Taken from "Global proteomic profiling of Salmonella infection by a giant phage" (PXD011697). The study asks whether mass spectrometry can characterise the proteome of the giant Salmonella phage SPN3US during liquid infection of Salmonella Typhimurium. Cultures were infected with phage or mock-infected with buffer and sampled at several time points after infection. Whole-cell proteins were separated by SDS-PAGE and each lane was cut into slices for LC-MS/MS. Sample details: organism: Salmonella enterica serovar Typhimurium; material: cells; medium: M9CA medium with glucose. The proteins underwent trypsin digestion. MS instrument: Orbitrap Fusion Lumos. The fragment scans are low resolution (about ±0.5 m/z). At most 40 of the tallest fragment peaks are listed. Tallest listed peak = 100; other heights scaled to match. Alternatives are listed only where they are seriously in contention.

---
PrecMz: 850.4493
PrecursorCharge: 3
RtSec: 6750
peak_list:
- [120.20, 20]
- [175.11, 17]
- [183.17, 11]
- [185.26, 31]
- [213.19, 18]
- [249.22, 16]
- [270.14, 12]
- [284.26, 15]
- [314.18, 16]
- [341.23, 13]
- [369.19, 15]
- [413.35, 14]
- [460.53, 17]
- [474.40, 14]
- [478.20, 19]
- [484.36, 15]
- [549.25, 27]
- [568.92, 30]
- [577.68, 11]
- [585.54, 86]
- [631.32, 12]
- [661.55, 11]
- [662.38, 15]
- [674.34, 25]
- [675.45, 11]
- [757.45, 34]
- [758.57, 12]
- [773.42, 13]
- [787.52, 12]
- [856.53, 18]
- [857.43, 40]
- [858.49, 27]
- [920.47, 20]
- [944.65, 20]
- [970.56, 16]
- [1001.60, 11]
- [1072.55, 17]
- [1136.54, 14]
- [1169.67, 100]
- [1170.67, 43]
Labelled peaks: {"120.20": "immonium F", "175.11": "y1", "185.26": "a2", "213.19": "b2", "270.14": "y2-18", "284.26": "b3", "585.54": "y5 or y11^2", "757.45": "y7", "758.57": "y7 M+1", "773.42": "b8", "856.53": "y8", "920.47": "b9", "944.65": "y17-18^2", "1072.55": "y10", "1136.54": "b11-18", "1169.67": "y11", "1170.67": "y11 M+1"}
Rank 1: VIAAM[Oxidation]AAEM[Oxidation]FSLIPSEVGDALLIR (90%)
Theoretical neutral mass: 2548.3281 Da
Share of listed intensity explained: 55%
Residues the ladder does not order: V1-I2, A4-E8, F10-I13, S15-E16, G18-I23